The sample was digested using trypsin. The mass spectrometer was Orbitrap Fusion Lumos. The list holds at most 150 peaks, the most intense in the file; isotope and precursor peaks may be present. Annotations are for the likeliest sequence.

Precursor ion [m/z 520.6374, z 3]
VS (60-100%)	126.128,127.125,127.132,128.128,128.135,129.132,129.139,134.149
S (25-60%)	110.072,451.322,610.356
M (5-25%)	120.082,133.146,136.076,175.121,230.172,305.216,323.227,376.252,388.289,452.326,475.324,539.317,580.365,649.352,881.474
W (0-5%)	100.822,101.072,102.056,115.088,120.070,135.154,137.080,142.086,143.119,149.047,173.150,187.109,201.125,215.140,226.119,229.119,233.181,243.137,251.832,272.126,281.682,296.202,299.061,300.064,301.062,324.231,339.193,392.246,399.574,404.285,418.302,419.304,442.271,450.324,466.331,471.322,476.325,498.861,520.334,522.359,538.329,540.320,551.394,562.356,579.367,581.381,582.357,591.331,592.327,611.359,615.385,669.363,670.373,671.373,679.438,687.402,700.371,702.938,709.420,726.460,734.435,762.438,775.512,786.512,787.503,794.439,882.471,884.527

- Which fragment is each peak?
  102.056 [imm. E], 126.128 [reporter ion], 127.125 [reporter ion], 127.132 [reporter ion], 128.128 [reporter ion], 128.135 [reporter ion], 129.132 [reporter ion], 129.139 [reporter ion], 133.146 [reporter ion], 134.149 [reporter ion], 135.154 [reporter ion], 136.076 [imm. Y], 137.080 [imm. Y M+1], 201.125 [int. VE-CO], 229.119 [int. VE], 272.126 [int. VGD], 281.682 [y2-H2O^2+], 305.216 [tag ion], 376.252 [b1], 451.322 [y1], 452.326 [y1 M+1], 539.317 [b2], 540.320 [b2 M+1], 562.356 [y2-H2O], 580.365 [y2], 582.357 [a3], 610.356 [b3], 611.359 [b3 M+1], 679.438 [y3], 709.420 [b4], 881.474 [b6], 882.471 [b6 M+1]

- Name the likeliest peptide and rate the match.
  (tmtpro)-AYAVGDVEK(tmtpro)
Estimated confidence: very strong, 99%

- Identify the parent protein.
  Cell division cycle protein 23 homolog (Cdc23, Q8BGZ4), residues 459 to 467.

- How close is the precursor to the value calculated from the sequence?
  Computed m/z 520.6357, giving +3.3 ppm error.